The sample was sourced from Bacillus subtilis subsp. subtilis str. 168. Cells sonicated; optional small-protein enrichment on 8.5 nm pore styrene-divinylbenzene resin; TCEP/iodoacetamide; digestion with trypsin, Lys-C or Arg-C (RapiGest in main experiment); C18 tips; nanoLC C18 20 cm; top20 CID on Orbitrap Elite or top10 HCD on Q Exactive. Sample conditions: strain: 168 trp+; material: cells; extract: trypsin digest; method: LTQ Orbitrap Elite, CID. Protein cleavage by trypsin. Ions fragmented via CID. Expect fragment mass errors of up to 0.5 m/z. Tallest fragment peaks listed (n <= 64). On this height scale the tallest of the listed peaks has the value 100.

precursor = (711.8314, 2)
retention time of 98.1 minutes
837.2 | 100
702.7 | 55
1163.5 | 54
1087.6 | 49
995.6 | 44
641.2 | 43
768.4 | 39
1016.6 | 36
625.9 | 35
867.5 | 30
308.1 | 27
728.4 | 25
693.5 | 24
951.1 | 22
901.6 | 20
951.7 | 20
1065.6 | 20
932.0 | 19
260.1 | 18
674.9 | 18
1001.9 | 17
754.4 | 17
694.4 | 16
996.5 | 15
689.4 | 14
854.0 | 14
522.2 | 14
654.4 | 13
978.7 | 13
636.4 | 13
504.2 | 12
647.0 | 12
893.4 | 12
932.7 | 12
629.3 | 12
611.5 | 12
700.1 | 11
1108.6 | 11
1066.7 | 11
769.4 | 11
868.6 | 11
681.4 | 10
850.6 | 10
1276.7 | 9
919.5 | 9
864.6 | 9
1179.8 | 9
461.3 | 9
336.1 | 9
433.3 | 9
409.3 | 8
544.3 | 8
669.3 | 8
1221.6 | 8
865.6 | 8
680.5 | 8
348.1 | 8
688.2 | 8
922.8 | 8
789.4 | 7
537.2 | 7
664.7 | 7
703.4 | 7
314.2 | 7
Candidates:
* [+57.0215]-DYADFLHEDLK 0.45
* D[+57.0215]YADFLHEDLK 0.20
The doubt is over which residue is modified.
Measured neutral mass: 1421.648 Da
Annotated peaks under the best match: 260.1 -> y2, 641.2 -> y5, 754.4 -> y6, 901.6 -> y7, 1016.6 -> y8, 1087.6 -> y9, 544.3 -> y9++, 625.9 -> y10++, 336.1 -> b2, 522.2 -> b4, 669.3 -> b5, 919.5 -> b7, 1163.5 -> b9, 1276.7 -> b10, 308.1 -> a2, 504.2 -> y4 or b4-H2O, 702.7 -> precursor-H2O++